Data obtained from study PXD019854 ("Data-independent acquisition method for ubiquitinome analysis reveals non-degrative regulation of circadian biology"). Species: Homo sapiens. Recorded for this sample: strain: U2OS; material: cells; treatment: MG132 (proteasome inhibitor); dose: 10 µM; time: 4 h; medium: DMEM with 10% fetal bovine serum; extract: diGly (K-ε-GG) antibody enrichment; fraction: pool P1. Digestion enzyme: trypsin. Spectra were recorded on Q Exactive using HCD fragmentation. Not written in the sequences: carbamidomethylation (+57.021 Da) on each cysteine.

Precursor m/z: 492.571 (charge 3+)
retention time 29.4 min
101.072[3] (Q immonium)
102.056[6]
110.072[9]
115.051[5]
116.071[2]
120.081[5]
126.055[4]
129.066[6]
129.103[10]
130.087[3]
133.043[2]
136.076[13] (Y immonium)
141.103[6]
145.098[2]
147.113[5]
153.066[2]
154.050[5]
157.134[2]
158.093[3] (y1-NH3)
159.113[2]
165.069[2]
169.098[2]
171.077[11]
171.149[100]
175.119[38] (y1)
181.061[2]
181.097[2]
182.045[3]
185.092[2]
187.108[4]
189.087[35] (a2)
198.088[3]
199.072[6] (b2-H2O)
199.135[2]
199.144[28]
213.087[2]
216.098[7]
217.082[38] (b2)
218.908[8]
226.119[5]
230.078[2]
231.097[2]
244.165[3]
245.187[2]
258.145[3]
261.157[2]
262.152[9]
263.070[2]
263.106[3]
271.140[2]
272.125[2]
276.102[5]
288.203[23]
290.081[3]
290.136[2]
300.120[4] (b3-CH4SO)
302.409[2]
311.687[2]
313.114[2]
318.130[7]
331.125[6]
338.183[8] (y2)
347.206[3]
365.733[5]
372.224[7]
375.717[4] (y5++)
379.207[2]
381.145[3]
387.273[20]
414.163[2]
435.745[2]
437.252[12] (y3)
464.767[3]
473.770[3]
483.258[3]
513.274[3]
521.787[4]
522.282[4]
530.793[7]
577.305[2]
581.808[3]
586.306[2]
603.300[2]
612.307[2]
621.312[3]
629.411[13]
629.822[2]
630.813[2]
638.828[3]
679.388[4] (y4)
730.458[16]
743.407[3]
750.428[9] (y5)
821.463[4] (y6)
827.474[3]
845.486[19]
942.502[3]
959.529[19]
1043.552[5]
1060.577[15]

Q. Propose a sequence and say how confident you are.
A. TDM(ox)QYAAK(gg)VYR, 99%

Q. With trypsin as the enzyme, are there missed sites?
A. No site was missed.